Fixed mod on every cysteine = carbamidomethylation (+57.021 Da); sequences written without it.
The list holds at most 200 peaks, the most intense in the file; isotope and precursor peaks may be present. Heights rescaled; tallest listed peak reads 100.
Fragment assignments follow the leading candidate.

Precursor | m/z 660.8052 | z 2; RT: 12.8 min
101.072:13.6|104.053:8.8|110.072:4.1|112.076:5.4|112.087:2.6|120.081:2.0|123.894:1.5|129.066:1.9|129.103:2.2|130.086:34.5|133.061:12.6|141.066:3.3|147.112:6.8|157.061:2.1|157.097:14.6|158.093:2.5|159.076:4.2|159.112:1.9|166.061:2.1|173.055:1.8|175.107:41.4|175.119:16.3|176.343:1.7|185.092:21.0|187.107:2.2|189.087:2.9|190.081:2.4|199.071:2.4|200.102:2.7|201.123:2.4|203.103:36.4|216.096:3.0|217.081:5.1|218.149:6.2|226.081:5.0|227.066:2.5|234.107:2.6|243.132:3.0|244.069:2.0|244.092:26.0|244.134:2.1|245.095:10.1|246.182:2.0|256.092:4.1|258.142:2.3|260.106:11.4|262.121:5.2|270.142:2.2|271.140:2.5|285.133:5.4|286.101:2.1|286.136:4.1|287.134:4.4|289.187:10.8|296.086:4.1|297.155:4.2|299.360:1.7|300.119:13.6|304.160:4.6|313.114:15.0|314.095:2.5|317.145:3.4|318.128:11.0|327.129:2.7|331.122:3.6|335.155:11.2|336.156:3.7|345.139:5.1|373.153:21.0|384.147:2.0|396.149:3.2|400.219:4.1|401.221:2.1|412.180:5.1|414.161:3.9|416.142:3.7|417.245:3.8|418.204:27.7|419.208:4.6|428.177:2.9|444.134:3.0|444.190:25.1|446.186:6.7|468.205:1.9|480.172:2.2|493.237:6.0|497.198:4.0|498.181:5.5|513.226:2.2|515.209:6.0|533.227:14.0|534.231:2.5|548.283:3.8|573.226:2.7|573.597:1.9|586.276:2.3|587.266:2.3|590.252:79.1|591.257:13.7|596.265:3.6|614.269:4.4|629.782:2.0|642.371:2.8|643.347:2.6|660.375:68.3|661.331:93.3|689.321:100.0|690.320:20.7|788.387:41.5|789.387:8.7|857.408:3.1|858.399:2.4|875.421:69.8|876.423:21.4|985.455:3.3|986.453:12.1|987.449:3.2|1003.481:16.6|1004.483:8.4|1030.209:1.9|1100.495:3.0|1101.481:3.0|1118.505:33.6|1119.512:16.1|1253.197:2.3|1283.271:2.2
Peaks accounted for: 101.07 (imm Q), 112.09 (imm R-NH3), 129.10 (VG-CO internal), 157.10 (VG internal), 158.09 (y1-NH3), 159.11 (SV-CO internal), 173.06 (GD internal), 175.11 (a2), 175.12 (y1), 185.09 (b2-H2O), 187.11 (SV internal), 189.09 (TD-CO internal), 199.07 (TD-H2O internal), 203.10 (b2), 216.10 (QS internal), 217.08 (TD internal), 244.09 (DQ internal), 245.10 (DQ internal 13C), 287.13 (y2-NH3), 300.12 (b3-H2O), 304.16 (y2), 313.11 (DQS-H2O internal), 318.13 (b3), 327.13 (TDQ-H2O internal), 331.12 (DQS internal), 345.14 (TDQ internal), 416.14 (GDNE internal), 418.20 (y3), 419.21 (y3 13C), 428.18 (b4-H2O), 446.19 (b4), 493.24 (y9-H2O^2), 515.21 (b5-H2O), 573.23 (y5-NH3), 590.25 (y5), 591.26 (y5 13C), 689.32 (y6), 690.32 (y6 13C), 857.41 (y8-H2O), 858.40 (y8-NH3), 875.42 (y8), 876.42 (y8 13C), 986.45 (y9-NH3), 987.45 (y9-NH3 13C), 1003.48 (y9), 1004.48 (y9 13C), 1100.50 (y10-H2O), 1101.48 (y10-NH3), 1118.51 (y10), 1119.51 (y10 13C)
Candidates:
* TTDQSVVGDNER	99%
Calculated monoisotopic mass: 1319.5953 Da
Cleavages seen: 8 of 11
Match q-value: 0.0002
Residues whose order the peaks leave open: S5-V6, G8-D9

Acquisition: Protein digestion was performed with trypsin. Spectra were acquired by HCD fragmentation; the instrument was Q Exactive HF.